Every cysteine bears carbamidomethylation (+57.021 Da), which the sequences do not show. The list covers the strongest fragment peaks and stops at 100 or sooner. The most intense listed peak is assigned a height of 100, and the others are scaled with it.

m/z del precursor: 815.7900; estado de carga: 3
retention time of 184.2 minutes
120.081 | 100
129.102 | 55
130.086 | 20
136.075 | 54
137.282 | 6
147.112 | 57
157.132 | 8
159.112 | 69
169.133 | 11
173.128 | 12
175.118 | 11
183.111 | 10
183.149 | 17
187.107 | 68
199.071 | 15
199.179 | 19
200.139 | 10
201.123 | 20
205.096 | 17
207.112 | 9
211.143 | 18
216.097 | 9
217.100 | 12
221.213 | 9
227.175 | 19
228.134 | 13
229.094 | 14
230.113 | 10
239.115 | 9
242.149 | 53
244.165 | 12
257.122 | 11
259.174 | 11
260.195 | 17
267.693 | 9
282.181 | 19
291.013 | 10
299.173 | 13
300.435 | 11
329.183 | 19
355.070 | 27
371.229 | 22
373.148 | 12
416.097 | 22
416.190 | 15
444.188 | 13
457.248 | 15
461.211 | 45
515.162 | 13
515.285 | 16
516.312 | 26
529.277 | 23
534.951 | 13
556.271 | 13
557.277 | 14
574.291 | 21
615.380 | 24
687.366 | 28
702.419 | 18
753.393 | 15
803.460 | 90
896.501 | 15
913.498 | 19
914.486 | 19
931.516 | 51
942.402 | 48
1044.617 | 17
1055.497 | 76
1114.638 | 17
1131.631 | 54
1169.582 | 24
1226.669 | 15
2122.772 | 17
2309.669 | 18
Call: SVLQSPLFSQ(deam)ILSLQTSVQQLK - 80%; SVLQSPLFSQILSLQTSVQQLK selected as M+1 - 10%; SVLQ(deam)SPLFSQILSLQTSVQQLK - 5%
Explained peaks for the leading candidate: 147.112: y1+, 260.195: y2+, 516.312: y4+, 615.380: y5+, 702.419: y6+, 803.460: y7+, 931.516: y8+, 1131.631: y10+, 187.107: b2+, 515.285: b5+, 129.102: y1-H2O+, 130.086: y1-NH3+, 371.229: y3-NH3+, 913.498: y8-H2O+, 914.486: y8-NH3+, 282.181: b3-H2O+, 159.112: a2+, 173.128: internal-LS-CO, 183.111: internal-LS-H2O, 183.149: internal-PL-CO, 199.179: internal-IL-CO, 200.139: internal-VQ-CO, 201.123: internal-LS, 211.143: internal-PL, 216.097: internal-QS, 227.175: internal-IL, 228.134: internal-VQ, 230.113: internal-QT, 242.149: internal-LQ, 257.122: internal-QQ, 329.183: internal-LQS, 687.366: internal-PLFSQ(deam)I, 120.081: Imm-F

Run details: The sample was sourced from Homo sapiens. The sample: run type: fraction series; strain: HEK293; material: cells; dose: 1 mg peptide; fraction: 06. Digestion protease: trypsin. Precursor fragmentation: HCD.